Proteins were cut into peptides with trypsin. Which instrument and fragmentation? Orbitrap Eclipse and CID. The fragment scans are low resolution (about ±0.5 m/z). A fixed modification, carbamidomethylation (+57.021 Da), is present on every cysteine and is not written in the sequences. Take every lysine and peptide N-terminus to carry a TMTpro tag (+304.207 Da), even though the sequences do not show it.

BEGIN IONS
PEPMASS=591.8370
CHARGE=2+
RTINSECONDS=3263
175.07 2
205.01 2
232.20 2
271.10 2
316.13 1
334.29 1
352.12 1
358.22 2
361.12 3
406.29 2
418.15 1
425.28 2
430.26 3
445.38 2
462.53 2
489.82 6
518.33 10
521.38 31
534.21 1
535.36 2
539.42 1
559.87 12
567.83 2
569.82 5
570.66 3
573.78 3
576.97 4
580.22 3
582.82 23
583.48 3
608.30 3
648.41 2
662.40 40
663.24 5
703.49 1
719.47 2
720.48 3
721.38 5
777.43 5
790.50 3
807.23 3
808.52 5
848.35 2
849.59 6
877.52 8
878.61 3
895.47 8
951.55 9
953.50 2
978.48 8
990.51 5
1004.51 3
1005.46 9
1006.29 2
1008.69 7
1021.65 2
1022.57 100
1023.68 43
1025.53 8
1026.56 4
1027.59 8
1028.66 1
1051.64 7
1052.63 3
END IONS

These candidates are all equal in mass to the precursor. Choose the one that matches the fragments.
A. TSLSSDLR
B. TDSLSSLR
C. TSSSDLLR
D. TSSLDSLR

TDSLSSLR, option B.

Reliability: 0.99
Peak annotations: 358.22 (y3-NH3+); 406.29 (b1+); 521.38 (b2+); 582.82 (prec-H2O++); 608.30 (b3+); 662.40 (y6+); 663.24 (y6+ iso1); 721.38 (b4+); 777.43 (y7+); 790.50 (b5-H2O+); 808.52 (b5+); 877.52 (b6-H2O+); 878.61 (b6-H2O+ iso1); 895.47 (b6+); 990.51 (b7-H2O+); 1008.69 (b7+)